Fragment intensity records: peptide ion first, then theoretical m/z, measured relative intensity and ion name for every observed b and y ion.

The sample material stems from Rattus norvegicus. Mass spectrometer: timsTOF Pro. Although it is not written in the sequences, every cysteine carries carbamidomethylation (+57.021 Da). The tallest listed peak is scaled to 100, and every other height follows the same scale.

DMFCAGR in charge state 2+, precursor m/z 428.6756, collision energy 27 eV
<pre>
610.277 100.00 y5
463.208 87.70 y4
303.178 38.87 y3
232.140 20.00 y2
741.317 11.71 y6
</pre>

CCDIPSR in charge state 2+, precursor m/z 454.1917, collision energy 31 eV
<pre>
472.288 100.00 y4
587.315 98.73 y5
359.204 60.89 y3
747.345 51.90 y6
436.096 42.46 b3
321.069 26.10 b2
549.180 15.60 b4
262.151 15.09 y2
</pre>

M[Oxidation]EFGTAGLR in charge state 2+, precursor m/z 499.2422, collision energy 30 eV
<pre>
574.331 100.00 y6
517.309 85.69 y5
481.175 68.26 b4
721.399 57.96 y7
850.442 57.96 y8
345.224 53.96 y3
416.262 35.72 y4
</pre>

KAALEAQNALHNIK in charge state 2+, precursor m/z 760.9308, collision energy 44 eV
<pre>
712.399 100.00 b7
1010.563 92.53 b10
584.340 84.03 b6
374.240 71.29 y3
624.383 69.14 y5
826.442 69.14 b8
1137.601 65.97 y10
897.479 63.82 b9
271.176 61.72 b3
384.261 59.57 b4
809.463 57.47 y7
1008.559 47.88 y9
513.303 28.74 b5
511.299 26.59 y4
695.420 21.28 y6
1147.622 12.77 b11
</pre>